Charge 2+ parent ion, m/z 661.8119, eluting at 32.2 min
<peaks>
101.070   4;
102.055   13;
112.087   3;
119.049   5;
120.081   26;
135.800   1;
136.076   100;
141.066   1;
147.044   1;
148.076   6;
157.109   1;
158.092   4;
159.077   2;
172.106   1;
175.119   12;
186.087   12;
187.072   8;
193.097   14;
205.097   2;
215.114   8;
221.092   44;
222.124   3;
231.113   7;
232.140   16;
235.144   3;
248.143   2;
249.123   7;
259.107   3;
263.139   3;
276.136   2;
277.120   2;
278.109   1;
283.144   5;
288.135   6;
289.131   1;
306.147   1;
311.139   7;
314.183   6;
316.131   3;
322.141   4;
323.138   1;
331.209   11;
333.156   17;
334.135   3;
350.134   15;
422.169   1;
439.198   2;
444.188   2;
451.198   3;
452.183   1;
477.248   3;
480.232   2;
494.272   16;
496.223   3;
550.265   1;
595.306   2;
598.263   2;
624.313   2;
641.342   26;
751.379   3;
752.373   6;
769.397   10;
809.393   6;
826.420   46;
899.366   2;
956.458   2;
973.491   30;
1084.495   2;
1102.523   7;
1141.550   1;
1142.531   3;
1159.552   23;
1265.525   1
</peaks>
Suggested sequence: YGEFGQFYVGR
P(correct): 99%
Chemical formula: C63H83N15O17
Precursor error: +0.1 ppm
Explained intensity: 89%
Backbone bonds with an ion: 10 of 10
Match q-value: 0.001
Residues the ladder does not order: none
Fragment ions: 136.076 = immonium Y, 826.420 = y7, 221.092 = b2, 973.491 = y8, 120.081 = immonium F, 641.342 = y5, 1159.552 = y10, 333.156 = internal FGQ, 232.140 = y2, 494.272 = y4, 350.134 = b3, 193.097 = a2, 102.055 = immonium E, 186.087 = internal GQ, 175.119 = y1, 331.209 = y3, 769.397 = y6, 187.072 = internal GE, 215.114 = y2-NH3, 311.139 = internal FY, 249.123 = internal EF-CO, 1102.523 = y9, 752.373 = y6-NH3, 809.393 = y7-NH3, 314.183 = y3-NH3, 283.144 = internal FY-CO, 158.092 = y1-NH3, 322.141 = a3, 101.070 = immonium Q, 235.144 = internal YV-CO, 477.248 = y4-NH3, 259.107 = internal EF-H2O, 112.087 = immonium R-NH3, 263.139 = internal YV, 1142.531 = y10-NH3, 277.120 = internal EF, 205.097 = internal FG, 439.198 = internal QFY, 956.458 = y8-NH3, 276.136 = internal QF, 624.313 = y5-NH3, 159.077 = internal GE-CO, 1141.550 = y10-H2O, 157.109 = y1-H2O

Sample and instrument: The sample was prepared from Haloferax volcanii. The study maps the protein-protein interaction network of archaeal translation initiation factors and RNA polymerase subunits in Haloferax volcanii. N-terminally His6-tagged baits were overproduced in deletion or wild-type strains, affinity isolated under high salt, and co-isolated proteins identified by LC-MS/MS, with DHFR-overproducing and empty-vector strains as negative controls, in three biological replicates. Experimental condition: material: cytoplasmic extract, nickel affinity eluate; extract: His6-tag co-affinity isolation, tryptic digest. Digestion enzyme: trypsin. The spectra come from LTQ Orbitrap Velos, and fragmentation was by HCD.